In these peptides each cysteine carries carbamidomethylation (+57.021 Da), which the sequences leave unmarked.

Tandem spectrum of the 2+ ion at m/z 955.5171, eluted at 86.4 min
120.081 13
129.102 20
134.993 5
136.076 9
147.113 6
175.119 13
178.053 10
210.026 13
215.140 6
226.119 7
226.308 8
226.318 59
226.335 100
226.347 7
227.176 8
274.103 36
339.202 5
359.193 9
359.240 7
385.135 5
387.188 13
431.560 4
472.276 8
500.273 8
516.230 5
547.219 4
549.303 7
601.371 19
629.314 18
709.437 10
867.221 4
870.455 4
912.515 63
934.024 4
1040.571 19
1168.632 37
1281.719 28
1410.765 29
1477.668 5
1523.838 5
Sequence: TGDLLEIQQPVDLEALR
Conf.: 99%
PTMs: none
Theoretical neutral mass: 1909.0157 Da
Precursor error: +2.1 ppm
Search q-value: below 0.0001
Source protein: 5-oxoprolinase (Oplah, P97608)
Taxon: Rattus norvegicus
Measured neutral mass: 1909.020 Da
Order taken from the database: T1-D3, P10-D12, L13-E14, A15-L16
Labelled peaks: 912.515 -> y8, 1168.632 -> y10, 274.103 -> b3, 1410.765 -> y12, 1281.719 -> y11, 601.371 -> y5, 1040.571 -> y9, 629.314 -> b6, 387.188 -> b4, 175.119 -> y1, 359.193 -> a4, 500.273 -> b5, 227.176 -> int LL, 472.276 -> a5, 359.240 -> y3, 226.119 -> int QP, 1523.838 -> y13, 870.455 -> b8

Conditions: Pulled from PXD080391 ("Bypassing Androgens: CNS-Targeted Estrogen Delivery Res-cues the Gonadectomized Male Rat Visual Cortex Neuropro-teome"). The sample analysed here came from Rattus norvegicus. Experimental condition: strain: Brown Norway; material: visual cortex. The protease here was trypsin. The spectra were recorded on Orbitrap Exploris 480.